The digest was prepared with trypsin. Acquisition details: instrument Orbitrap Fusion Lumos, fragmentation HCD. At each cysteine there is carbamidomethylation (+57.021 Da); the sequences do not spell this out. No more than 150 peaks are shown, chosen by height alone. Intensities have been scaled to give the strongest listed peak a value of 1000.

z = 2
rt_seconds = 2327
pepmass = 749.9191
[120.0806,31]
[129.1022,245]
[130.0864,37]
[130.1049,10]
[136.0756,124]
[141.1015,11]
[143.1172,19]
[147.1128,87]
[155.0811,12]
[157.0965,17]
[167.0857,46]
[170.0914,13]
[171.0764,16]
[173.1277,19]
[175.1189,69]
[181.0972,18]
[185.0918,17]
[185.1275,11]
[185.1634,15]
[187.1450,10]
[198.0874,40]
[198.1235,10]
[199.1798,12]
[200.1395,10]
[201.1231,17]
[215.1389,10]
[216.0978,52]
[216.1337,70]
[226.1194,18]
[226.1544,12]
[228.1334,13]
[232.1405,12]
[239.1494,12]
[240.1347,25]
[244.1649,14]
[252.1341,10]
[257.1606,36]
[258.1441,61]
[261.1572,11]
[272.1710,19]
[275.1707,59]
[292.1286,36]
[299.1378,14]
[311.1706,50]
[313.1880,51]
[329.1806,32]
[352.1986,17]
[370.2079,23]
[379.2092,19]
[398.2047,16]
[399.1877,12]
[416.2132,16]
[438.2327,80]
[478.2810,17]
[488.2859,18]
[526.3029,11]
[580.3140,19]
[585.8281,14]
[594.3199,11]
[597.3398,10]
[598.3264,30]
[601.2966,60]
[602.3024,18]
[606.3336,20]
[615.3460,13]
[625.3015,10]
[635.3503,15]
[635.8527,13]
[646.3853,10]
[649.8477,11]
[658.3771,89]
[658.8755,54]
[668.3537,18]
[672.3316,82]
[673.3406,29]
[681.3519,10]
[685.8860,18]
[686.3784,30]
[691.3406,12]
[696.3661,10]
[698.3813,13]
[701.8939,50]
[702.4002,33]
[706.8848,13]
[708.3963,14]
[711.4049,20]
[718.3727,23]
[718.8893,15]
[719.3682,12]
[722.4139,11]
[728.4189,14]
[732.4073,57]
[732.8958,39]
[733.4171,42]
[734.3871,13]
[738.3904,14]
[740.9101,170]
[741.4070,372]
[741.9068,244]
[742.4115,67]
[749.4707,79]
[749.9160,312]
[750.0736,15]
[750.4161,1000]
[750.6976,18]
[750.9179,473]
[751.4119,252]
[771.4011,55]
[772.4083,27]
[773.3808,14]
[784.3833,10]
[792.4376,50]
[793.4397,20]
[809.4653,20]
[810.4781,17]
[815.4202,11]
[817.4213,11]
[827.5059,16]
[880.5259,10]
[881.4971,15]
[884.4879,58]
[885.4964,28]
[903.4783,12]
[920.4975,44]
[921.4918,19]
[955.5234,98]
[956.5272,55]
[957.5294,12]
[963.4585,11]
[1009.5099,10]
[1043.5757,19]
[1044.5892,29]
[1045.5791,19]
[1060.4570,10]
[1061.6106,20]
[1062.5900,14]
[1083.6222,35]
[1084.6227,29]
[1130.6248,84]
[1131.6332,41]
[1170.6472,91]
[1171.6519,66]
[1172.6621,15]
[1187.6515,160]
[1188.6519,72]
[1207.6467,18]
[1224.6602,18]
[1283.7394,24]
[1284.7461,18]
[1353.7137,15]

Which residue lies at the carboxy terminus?
K, lysine.

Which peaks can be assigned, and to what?
147.11  y1+ +K
275.17  y2+ +Q
438.23  y3+ +Y
601.30  y4+ +Y
672.33  y5+ +A
771.40  y6+ +V
884.49  y7+ +L
955.52  y8+ +A
1083.62  y9+ +K
1170.65  y10+ +S
585.83  y10++
1283.74  y11+ +I
685.89  y12++ +S
216.10  b2+ +QS
329.18  b3+ +I
416.21  b4+ +S
615.35  b6+ +KA
827.51  b8+ +LV
1224.66  b11+ +AYY
129.10  y1-H2O+
130.09  y1-NH3+
257.16  y2-H2O+
258.14  y2-NH3+
198.09  b2-H2O+
311.17  b3-H2O+
398.20  b4-H2O+
399.19  b4-NH3+
526.30  b5-H2O+
597.34  b6-H2O+
598.33  b6-NH3+
711.40  b7-NH3+
880.53  b9-H2O+
881.50  b9-NH3+
1043.58  b10-H2O+
1207.65  b11-NH3+
668.35  b12-NH3++
740.91  parent-H2O++
741.41  parent-NH3++
749.92  parent++
173.13  internal SI-CO
185.13  internal AL
198.12  internal SK-H2O
200.14  internal KA
201.12  internal SI
216.13  internal SK
292.13  internal YQ
136.08  immonium Y
130.10  y1-H2O+ isotope
602.30  y4+ isotope
673.34  y5+ isotope
741.91  parent-NH3++ isotope
742.41  parent-NH3++ 2nd isotope
772.41  y6+ isotope
885.50  y7+ isotope
956.53  y8+ isotope
957.53  y8+ 2nd isotope
1084.62  y9+ isotope
1171.65  y10+ isotope
1172.66  y10+ 2nd isotope
1284.75  y11+ isotope

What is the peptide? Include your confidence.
{"QSISKALVAYYQK": "99%"}
Apparently also in the isolation window: PSKGPLQSVQVFGR/2 at m/z 750.42, with y1+ 175.12, b2+ 185.09, y2+ 232.14, b3+ 313.19, b4+ 370.21, y3+ 379.21, y5+ 606.33, y7+ 792.44, y8+ 920.50, y10+ 1130.62, y11+ 1187.65